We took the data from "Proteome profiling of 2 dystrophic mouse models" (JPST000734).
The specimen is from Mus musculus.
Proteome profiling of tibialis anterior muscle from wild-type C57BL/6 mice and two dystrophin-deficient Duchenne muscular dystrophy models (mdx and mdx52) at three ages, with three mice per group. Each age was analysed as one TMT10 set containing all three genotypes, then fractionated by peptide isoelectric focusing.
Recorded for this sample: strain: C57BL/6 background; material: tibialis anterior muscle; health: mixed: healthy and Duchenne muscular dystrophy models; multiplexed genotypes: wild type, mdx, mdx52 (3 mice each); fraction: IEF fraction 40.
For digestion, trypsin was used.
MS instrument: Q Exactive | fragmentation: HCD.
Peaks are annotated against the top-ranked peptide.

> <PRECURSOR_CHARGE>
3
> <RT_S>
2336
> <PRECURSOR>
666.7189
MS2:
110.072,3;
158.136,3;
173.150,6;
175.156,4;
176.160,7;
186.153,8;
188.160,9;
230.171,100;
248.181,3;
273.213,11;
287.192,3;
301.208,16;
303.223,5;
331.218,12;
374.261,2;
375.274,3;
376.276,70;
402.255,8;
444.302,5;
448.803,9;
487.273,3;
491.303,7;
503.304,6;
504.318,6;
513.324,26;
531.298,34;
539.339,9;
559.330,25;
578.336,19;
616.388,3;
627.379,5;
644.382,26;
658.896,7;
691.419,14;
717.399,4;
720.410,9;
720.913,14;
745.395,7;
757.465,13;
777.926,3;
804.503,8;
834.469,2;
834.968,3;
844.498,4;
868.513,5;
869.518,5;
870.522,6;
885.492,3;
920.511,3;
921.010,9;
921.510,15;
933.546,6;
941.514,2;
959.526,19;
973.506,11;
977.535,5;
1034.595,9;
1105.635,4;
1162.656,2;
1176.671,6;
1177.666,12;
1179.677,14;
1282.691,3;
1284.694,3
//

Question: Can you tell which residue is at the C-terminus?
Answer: K (lysine).

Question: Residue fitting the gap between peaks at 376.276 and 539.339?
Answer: The gap comes to 163.063. The residue that fits is tyrosine (Y), residue mass 163.063.

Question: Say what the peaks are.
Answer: 230.171 is whole tag; 376.276 is y1; 513.324 is y4++; 559.330 is b3; 720.913 is y8++ iso1; 331.218 is b1; 973.506 is b7; 539.339 is y2; 448.803 is y3++; 720.410 is y8++; 745.395 is b5; 504.318 is y4-H2O++; 303.223 is a1; 444.302 is b2; 627.379 is y6++; 717.399 is a5; 777.926 is y9++; 834.968 is y10++ iso1; 834.469 is y10++

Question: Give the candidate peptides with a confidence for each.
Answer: (tmt)-TLDGELDEK(tmt)YK(tmt) (prob. 99%)